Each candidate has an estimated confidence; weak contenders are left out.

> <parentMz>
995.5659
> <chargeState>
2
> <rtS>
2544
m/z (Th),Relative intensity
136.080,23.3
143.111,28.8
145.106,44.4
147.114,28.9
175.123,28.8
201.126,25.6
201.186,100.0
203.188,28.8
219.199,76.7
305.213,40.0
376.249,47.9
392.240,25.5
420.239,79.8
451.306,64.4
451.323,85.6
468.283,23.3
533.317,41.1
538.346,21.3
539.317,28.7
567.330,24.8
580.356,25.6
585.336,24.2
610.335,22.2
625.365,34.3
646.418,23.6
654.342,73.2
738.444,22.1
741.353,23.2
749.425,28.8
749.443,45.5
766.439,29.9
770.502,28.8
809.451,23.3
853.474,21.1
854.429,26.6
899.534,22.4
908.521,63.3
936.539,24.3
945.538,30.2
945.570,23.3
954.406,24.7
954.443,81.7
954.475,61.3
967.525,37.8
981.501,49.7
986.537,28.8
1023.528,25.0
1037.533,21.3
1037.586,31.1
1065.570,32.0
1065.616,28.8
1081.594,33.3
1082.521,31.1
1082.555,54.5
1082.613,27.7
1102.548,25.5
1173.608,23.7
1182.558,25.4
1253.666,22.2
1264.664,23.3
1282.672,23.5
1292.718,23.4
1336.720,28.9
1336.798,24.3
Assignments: y1 451.32; y2 580.36; y5 908.52; y8^2 625.37; b1 392.24; b2 539.32; b3 654.34; b4 741.35; b6 967.53; b7 1082.56; b9 1282.67; b9-H2O 1264.66; parent-H2O^2 986.54; whole tag 305.21
Suggested sequence: [iTRAQ8plex]-SFDSLLDSLQEK[iTRAQ8plex]
Confidence: very strong, 99%
Mods: an iTRAQ 8-plex tag on the N-terminus and an iTRAQ 8-plex tag on K12; Elemental formula: C74[13C]14H144N20[15N]2O29; Theoretical neutral mass: 1989.0880 Da; Matched intensity: 25%; Bond coverage: 9 of 11; Protein: Uncharacterized protein (Ahy_A04g017076, A0A445D9V9); Position in protein: 417-428; Protein's organism: Arachis hypogaea; Residues whose order the peaks leave open: S8-L9

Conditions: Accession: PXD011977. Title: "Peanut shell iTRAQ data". Sampled organism(s): Arachis hypogaea. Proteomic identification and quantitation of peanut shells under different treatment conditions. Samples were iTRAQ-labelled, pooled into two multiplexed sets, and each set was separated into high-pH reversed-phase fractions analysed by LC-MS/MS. Proteolysis: trypsin. These spectra were measured on TripleTOF 5600.